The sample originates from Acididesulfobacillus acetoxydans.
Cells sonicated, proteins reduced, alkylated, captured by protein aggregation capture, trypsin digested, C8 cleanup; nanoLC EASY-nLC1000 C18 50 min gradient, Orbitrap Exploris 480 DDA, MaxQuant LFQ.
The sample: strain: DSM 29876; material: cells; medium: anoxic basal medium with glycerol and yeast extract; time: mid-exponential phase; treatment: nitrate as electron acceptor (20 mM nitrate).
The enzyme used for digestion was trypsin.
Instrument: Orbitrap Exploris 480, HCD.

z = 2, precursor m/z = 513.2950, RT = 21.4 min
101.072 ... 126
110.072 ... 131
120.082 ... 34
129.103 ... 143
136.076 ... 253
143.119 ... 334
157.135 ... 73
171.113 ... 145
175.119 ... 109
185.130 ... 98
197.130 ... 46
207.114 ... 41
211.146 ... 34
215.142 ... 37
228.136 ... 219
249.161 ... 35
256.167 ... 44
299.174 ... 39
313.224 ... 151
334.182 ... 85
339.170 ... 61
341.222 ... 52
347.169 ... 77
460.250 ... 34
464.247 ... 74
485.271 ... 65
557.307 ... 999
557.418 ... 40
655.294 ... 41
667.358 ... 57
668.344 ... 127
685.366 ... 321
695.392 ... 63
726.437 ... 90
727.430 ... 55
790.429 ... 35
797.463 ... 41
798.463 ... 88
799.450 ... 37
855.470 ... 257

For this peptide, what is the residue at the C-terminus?
That is arginine (R).

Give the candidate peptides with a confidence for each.
GLGLQPLGDR
How sure: firm, 99%

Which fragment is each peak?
{"101.072": "Q immonium", "143.119": "a2", "171.113": "b2", "175.119": "y1", "211.146": "int. PL", "228.136": "b3", "299.174": "int. GLQ", "313.224": "a4", "334.182": "y6-H2O^2+", "341.222": "b4", "347.169": "y3", "460.250": "y4", "557.307": "y5", "667.358": "y6-H2O", "668.344": "y6-NH3", "685.366": "y6", "855.470": "y8"}

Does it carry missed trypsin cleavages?
Zero.